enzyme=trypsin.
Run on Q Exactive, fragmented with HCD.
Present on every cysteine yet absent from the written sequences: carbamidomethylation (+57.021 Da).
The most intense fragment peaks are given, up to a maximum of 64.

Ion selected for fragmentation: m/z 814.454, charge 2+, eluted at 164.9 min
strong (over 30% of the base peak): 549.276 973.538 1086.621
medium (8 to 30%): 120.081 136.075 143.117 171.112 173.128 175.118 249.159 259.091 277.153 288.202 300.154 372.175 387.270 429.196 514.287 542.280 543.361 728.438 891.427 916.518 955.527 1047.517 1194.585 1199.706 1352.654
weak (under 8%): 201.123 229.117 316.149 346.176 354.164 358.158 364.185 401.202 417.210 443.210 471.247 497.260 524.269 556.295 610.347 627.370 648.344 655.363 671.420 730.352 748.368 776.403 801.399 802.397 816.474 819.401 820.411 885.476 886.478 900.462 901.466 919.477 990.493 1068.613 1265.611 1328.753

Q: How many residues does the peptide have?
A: It contains 16 residues.

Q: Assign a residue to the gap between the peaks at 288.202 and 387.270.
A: Measured gap 99.068 versus residue mass 99.068: a match to valine (V).

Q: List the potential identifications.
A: AVEELLGTSGQGVVLR - very strong

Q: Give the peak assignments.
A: a2 (143.117) | b2 (171.112) | y1 (175.118) | VE-CO internal (201.123) | VE internal (229.117) | EE internal (259.091) | y2 (288.202) | b3 (300.154) | EEL-H2O internal (354.164) | VEE internal (358.158) | EEL internal (372.175) | y3 (387.270) | a4 (401.202) | b4 (429.196) | a5 (514.287) | b5-H2O (524.269) | b5 (542.280) | y5 (543.361) | a6 (627.370) | b6 (655.363) | y6 (671.420) | y7 (728.438) | b9 (900.462) | y9 (916.518) | y10-H2O (955.527) | y10 (973.538) | y11-H2O (1068.613) | y11 (1086.621) | y12 (1199.706) | y13 (1328.753)

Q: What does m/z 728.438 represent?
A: m/z 728.438 represents y7, namely the last 7 residues (GQGVVLR), charge 1+.

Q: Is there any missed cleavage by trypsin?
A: Zero.